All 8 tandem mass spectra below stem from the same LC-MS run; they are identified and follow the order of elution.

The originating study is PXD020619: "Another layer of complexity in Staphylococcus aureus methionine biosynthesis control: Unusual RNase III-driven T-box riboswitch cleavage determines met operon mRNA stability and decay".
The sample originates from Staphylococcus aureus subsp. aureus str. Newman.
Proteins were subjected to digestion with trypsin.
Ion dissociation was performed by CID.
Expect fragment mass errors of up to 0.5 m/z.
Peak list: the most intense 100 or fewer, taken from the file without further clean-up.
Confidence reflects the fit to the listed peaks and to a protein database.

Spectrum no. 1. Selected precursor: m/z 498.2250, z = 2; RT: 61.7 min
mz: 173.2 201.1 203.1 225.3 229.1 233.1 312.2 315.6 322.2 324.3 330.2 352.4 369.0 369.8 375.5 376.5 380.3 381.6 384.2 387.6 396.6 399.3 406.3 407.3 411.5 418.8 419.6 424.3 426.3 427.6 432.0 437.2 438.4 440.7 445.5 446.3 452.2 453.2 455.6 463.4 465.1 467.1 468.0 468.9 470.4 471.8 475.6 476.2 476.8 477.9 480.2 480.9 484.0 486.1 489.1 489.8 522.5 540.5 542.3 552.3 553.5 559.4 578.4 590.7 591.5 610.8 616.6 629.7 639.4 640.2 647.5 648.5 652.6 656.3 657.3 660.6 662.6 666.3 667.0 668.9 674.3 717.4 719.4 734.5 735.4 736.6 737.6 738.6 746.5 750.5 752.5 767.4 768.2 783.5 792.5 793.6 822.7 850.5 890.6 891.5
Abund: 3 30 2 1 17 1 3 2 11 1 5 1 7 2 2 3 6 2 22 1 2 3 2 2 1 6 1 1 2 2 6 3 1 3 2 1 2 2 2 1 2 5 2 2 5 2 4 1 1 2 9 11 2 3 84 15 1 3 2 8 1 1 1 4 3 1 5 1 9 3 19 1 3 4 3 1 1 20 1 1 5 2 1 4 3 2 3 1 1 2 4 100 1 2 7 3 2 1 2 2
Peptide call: DITNDDFR, high
PTMs: none
Chemical formula: C41H62N12O17
Mass error: -0.1 ppm
Bond coverage: 6 of 7
Labelled peaks:
ion	m/z
y2	322.2
y3	437.2
y4	552.3
y5	666.3
y6	767.4
y6^2	384.2
y7^2	440.7
b2	229.1
b3	330.2
b6	674.3
b3-H2O	312.2
b6-H2O	656.3
a2	201.1
p-H2O^2	489.1
y3 iso1	438.4
y6 iso1	768.2

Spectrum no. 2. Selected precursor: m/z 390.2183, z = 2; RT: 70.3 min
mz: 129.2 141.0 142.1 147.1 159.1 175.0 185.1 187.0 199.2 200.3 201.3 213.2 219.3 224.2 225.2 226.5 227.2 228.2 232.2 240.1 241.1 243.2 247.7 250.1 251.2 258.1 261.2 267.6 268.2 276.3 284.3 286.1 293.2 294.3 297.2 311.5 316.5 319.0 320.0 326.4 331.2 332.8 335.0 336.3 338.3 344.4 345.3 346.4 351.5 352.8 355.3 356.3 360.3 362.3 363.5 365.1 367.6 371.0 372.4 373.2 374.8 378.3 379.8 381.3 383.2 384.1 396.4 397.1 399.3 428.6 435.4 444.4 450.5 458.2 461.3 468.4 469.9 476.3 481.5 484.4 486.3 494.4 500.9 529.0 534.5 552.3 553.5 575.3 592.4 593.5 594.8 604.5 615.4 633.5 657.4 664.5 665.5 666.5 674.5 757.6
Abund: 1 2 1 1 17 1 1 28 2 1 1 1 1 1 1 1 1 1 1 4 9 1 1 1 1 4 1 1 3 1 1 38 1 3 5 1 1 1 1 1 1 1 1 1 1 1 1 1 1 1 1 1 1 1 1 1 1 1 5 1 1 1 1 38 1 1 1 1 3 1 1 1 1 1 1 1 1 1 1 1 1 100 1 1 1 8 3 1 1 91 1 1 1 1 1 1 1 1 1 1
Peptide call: DAVLSFK, high
PTMs: none
Chemical formula: C36H58N8O11
Mass error: -0.6 ppm
Bond coverage: 4 of 6
Labelled peaks:
ion	m/z
y2	294.3
y4	494.4
y5	593.5
y5^2	297.2
b2	187.0
b3	286.1
b4	399.3
b3-H2O	268.2
a2	159.1
a3	258.1

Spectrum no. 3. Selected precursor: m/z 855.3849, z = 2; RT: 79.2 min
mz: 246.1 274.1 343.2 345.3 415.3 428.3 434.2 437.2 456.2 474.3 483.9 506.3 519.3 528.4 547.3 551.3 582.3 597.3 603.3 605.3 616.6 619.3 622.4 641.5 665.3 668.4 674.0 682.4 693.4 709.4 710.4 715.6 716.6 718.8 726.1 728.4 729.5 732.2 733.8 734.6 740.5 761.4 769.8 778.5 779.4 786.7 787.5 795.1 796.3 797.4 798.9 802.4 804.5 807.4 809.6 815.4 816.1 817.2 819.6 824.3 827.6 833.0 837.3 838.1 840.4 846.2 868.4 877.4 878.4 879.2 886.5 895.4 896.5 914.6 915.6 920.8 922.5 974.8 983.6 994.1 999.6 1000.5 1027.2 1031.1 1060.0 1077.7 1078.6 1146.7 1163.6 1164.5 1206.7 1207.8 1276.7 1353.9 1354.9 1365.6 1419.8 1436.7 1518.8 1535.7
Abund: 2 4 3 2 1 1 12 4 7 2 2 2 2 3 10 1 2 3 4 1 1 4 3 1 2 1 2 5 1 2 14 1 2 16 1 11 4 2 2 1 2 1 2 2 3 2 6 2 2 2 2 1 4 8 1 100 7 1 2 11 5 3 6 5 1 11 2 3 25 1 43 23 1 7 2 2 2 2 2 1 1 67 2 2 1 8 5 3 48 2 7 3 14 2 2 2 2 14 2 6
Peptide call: C(cam)IC(cam)LYNAPDEEAVR, high
PTMs: carbamidomethylation on C1 and carbamidomethylation on C3
Chemical formula: C71H112N20O25S2
Mass error: +0.2 ppm
Bond coverage: 9 of 13
Labelled peaks:
ion	m/z
y4	474.3
y5	603.3
y7	815.4
y8	886.5
y9	1000.5
y10	1163.6
y11	1276.7
y12^2	718.8
b3	434.2
b4	547.3
b5	710.4
b6	824.3
b7	895.4
b13	1535.7
y7-H2O	797.4
y9-NH3	983.6
b6-NH3	807.4
b7-H2O	877.4
b7-NH3	878.4
a4	519.3
a5	682.4
y12 or b12	1436.7
p-H2O^2	846.2
b7 iso1	896.5
y10 iso1	1164.5

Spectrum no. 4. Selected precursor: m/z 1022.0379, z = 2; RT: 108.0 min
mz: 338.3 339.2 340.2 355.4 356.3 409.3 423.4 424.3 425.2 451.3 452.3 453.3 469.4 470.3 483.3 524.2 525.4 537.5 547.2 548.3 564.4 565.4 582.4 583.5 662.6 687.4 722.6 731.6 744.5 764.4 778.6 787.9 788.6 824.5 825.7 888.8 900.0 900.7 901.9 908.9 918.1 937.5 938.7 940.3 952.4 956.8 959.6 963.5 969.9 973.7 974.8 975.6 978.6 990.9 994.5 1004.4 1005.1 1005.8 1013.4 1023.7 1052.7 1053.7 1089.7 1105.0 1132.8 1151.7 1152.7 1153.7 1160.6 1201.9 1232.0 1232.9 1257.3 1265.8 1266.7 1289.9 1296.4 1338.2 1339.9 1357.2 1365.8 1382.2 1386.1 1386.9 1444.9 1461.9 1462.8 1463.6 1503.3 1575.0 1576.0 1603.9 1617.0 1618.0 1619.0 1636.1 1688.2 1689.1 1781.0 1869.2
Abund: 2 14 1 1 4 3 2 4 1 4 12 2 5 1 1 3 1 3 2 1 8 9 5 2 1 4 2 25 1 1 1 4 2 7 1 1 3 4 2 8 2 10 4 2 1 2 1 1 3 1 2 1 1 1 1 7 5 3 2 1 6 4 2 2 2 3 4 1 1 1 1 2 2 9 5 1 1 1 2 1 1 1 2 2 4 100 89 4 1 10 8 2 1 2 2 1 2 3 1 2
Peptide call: QVQIIPVNVDLHYDYAR, high
PTMs: none
Chemical formula: C93H143N25O27
Mass error: +1.3 ppm
Bond coverage: 12 of 16
Labelled peaks:
ion	m/z
y3	409.3
y4	524.2
y5	687.4
y6	824.5
y7	937.5
y8	1052.7
y9	1151.7
y10	1265.8
y12	1461.9
y12^2	731.6
y13	1575.0
y13^2	787.9
y15^2	908.9
b3	356.3
b4	469.4
b5	582.4
y12-NH3	1444.9
y12-H2O^2	722.6
b3-NH3	339.2
b4-H2O	451.3
b4-NH3	452.3
b5-H2O	564.4
b5-NH3	565.4
b9-NH3	974.8
b10-NH3	1089.7
b12-NH3	1339.9
b14-NH3	1618.0
b4-NH3 iso1	453.3
b4 iso1	470.3
b5 iso1	583.5
y6 iso1	825.7
y7 iso1	938.7
b9-NH3 iso1	975.6
y8 iso1	1053.7
y10 iso1	1266.7
y12 iso1	1462.8
y13 iso1	1576.0
b14-NH3 iso1	1619.0

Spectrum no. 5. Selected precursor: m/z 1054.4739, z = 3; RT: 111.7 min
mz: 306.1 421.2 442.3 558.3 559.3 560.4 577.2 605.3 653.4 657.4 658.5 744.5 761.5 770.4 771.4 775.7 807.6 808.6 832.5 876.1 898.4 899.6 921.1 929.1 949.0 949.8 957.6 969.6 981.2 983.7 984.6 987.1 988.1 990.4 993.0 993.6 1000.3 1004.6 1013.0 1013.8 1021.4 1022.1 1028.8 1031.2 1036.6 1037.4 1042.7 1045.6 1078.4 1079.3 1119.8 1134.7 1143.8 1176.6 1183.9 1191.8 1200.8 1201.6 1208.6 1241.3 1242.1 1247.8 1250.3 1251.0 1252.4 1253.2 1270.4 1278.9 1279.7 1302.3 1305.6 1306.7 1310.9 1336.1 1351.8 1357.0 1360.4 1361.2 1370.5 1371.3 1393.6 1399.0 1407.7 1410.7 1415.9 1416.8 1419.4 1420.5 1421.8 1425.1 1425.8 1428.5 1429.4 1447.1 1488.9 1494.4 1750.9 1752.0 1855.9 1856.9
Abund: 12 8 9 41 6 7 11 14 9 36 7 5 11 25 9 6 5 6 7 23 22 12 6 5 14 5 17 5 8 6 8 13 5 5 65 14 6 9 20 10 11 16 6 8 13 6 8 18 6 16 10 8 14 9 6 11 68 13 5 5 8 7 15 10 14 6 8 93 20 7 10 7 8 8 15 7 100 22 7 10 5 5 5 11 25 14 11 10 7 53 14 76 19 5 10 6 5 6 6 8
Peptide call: ALKEYGVNEDQYSNEDEMFQLVHDMR isolated at M+1, fairly high
PTMs: none
Chemical formula: C135H202N36O48S2
Bond coverage: 21 of 25
Labelled peaks:
ion	m/z
y2	306.1
y3	421.2
y4	558.3
y5	657.4
y6	770.4
y7	898.4
y8	1045.6
y9	1176.6
y10	1305.6
y10^2	653.4
y13^2	832.5
y14^2	876.1
y15^2	957.6
y16^2	1021.4
y17^2	1079.3
y18^2	1143.8
y19^2	1200.8
y20^2	1250.3
y21^2	1278.9
y22^2	1360.4
y23^2	1425.1
y24^2	1488.9
b4	442.3
b5	605.3
b7	761.5
b9	1004.6
b10^2	560.4
b12	1410.7
b16	1855.9
b17^2	993.0
b21^2	1252.4
b22^2	1302.3
b24^2	1428.5
b7-NH3	744.5
b12-NH3	1393.6
y4 iso1	559.3
y5 iso1	658.5
y6 iso1	771.4
y7 iso1	899.6
y10 iso1	1306.7
b16 iso1	1856.9

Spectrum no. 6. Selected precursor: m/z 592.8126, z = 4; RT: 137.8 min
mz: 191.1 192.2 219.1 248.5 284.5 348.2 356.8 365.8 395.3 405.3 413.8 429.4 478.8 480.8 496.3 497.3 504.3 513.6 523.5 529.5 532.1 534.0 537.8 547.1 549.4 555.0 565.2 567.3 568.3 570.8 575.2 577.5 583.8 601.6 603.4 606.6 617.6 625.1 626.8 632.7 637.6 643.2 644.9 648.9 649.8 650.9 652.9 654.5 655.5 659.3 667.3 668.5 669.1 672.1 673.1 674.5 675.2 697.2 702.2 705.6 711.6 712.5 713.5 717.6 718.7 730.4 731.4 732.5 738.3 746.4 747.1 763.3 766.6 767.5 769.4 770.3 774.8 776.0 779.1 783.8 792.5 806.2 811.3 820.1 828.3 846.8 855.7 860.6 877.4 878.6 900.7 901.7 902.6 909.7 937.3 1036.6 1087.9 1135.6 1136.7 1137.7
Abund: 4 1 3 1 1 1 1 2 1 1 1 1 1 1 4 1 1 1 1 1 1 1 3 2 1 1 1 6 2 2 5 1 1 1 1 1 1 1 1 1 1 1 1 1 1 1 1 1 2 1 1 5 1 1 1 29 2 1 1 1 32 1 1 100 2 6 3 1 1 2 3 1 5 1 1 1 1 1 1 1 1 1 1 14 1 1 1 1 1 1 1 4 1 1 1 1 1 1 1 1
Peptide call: AFEGFKVEQVKDLFYATFTK, high
PTMs: none
Chemical formula: C114H166N24O31
Mass error: +2.6 ppm
Bond coverage: 8 of 19
Labelled peaks:
ion	m/z
y4	496.3
y5	567.3
y6	730.4
y16^3	655.5
y17^3	674.5
y18^3	717.6
y19^3	766.6
b2	219.1
b13^2	746.4
b14^2	820.1
b15^2	901.7
y18-H2O^3	711.6
a2	191.1
y4 iso1	497.3
y6 iso1	731.4

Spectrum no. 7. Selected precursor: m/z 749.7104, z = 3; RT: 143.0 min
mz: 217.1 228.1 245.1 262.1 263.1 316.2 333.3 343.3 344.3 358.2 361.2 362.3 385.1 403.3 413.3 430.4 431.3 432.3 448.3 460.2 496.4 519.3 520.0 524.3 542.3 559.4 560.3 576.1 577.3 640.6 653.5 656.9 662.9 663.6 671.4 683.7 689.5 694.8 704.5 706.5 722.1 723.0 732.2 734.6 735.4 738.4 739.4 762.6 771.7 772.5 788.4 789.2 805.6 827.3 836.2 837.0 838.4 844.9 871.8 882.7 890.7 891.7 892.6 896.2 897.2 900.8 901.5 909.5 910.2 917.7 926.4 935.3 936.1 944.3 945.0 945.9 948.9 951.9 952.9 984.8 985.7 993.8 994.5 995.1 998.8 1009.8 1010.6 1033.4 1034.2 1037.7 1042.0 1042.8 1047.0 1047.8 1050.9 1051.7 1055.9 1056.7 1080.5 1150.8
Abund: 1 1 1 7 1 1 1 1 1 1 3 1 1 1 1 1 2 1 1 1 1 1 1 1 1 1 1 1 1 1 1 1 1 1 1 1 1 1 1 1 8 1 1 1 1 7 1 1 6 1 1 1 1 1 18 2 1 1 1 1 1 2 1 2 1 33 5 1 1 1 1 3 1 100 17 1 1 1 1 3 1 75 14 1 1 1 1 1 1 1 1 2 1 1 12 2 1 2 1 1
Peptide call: FNVSEEVYEIFQNTMLKR, high
PTMs: none
Chemical formula: C101H155N25O31S
Mass error: +2.3 ppm
Bond coverage: 7 of 17
Labelled peaks:
ion	m/z
y11^2	722.1
y12^2	771.7
y13^2	836.2
y14^2	900.8
y15^2	944.3
y16^2	993.8
y17^2	1050.9
b2	262.1
b3	361.2
y14-H2O^2	891.7
b3 iso1	362.3

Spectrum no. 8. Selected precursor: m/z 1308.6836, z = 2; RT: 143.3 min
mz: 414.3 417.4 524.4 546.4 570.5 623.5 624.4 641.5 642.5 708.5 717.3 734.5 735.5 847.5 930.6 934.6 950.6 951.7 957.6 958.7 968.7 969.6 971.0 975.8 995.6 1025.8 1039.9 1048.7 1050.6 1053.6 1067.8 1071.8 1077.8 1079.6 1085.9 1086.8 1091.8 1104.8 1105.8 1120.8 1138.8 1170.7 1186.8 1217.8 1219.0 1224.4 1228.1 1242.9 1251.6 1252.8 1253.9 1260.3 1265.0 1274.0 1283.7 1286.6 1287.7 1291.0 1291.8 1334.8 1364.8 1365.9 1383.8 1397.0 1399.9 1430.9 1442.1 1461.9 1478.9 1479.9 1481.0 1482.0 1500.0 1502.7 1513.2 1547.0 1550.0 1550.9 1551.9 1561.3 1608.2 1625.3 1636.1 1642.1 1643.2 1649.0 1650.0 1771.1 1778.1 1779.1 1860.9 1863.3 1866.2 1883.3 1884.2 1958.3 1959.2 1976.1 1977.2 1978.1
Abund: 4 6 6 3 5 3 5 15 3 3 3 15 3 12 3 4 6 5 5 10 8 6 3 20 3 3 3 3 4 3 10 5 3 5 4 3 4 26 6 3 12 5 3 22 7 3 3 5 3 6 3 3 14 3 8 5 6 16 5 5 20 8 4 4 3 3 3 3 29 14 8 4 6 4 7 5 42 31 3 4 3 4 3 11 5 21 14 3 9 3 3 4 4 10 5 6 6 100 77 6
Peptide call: VKNGLEPTEVANFLEQLSTEIER, high
PTMs: none
Chemical formula: C114H186N30O40
Mass error: +3.2 ppm
Bond coverage: 13 of 22
Labelled peaks:
ion	m/z
y3	417.4
y4	546.4
y6	734.5
y7	847.5
y8	975.8
y9	1104.8
y10	1217.8
y11	1364.8
y12	1478.9
y13	1550.0
y14	1649.0
y15	1778.1
y17	1976.1
b6	641.5
b9	968.7
b10	1067.8
b11	1138.8
b12	1252.8
b13	1399.9
b15	1642.1
b17	1883.3
y8-H2O	957.6
y8-NH3	958.7
y12-NH3	1461.9
b6-H2O	623.5
b6-NH3	624.4
b9-H2O	950.6
b11-H2O	1120.8
b17-NH3	1866.2
b6 iso1	642.5
y6 iso1	735.5
b9 iso1	969.6
y9 iso1	1105.8
y10 iso1	1219.0
b12 iso1	1253.9
y11 iso1	1365.9
y12 iso1	1479.9
y13 iso1	1550.9
b15 iso1	1643.2
y14 iso1	1650.0
y15 iso1	1779.1
b17 iso1	1884.2
y17 iso1	1977.2